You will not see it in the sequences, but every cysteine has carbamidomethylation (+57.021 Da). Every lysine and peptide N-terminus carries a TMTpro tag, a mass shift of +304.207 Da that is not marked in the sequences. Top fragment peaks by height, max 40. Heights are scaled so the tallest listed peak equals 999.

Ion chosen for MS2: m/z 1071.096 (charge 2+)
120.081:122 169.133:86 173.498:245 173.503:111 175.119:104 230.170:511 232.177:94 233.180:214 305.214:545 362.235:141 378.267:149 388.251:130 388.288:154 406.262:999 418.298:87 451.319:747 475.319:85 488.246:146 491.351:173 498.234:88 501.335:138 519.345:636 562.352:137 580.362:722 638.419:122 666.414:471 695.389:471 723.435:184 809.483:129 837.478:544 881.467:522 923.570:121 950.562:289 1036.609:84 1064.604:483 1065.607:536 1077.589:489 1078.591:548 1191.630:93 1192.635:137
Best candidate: TIFGNLNPVWDEK, probability 0.99
Protein: Protein unc-13 homolog C (Unc13c, Q62770); Measured neutral mass: 2140.177 Da; Order not shown by the fragments: P8-V9
Assigned peaks:
mz,ion
120.08,imm F
305.21,tag ion
378.27,a1
406.26,b1
451.32,y1
491.35,a2
498.23,internal-PVWD
501.34,b2-H2O
519.35,b2
562.35,y2-H2O
580.36,y2
638.42,a3
666.41,b3
695.39,y3
723.44,b4
809.48,a5
837.48,b5
881.47,y4
950.56,b6
1036.61,a7
1064.60,b7
1065.61,b7 13C
1077.59,y6
1078.59,y6 13C
1191.63,y7

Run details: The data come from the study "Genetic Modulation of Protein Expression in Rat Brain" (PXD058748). Biological source: Rattus norvegicus. Conditions of this sample: material: whole brain. For digestion, trypsin was used. Run on Orbitrap Fusion, fragmented with HCD.